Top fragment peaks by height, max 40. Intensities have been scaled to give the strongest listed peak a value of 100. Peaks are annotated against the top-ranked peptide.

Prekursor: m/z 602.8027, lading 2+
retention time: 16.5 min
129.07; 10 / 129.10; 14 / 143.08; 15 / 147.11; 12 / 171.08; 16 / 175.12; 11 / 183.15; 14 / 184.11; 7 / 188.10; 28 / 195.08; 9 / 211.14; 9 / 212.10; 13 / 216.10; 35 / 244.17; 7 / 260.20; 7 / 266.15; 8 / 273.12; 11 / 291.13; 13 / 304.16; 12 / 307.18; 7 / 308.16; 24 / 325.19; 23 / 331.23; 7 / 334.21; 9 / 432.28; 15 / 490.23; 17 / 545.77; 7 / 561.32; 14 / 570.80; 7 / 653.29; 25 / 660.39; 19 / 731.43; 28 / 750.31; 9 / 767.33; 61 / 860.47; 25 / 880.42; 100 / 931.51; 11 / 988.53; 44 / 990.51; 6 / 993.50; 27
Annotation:
- y1, 175.12
- int. PI-CO, 183.15
- a2, 184.11
- b2-NH3, 195.08
- int. PI, 211.14
- b2, 212.10
- y2, 304.16
- b3-H2O, 307.18
- b3-NH3, 308.16
- b3, 325.19
- y4, 490.23
- y5, 653.29
- y6-NH3, 750.31
- y6, 767.33
- y7, 880.42
- y8, 993.50
Proposed sequence: NPILNYGEER 99%
Precursor mass error: +2.0 ppm
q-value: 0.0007
Taxon: Saccharomyces cerevisiae
Peptide ends: one end was not made by the enzyme

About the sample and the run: The analysed material came from Saccharomyces cerevisiae. Sample details: material: affinity-purified protein complexes from cell lysate; medium: YPD rich medium; time: grown to OD600 1.0; extract: anti-FLAG or IgG bead affinity purification, on-bead trypsin digest. enzyme=trypsin. For these measurements the instrument was Q Exactive HF and fragmentation was done by HCD.